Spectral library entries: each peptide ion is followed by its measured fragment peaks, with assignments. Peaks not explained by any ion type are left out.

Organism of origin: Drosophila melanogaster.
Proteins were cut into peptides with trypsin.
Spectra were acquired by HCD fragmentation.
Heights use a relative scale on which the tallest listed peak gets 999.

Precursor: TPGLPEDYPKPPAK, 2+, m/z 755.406
129.103	923	y1-H2O
130.087	160	y1-NH3
136.077	318	imm(Y)
147.113	275	y1
171.113	286	a2
199.108	202	b2
238.120	118	b3-H2O
256.130	585	b3
341.220	583	a4
351.203	119	b4-H2O
369.214	219	b4
412.257	484	y4
800.469	203	y7
1141.594	999	y10
Certainty: 99%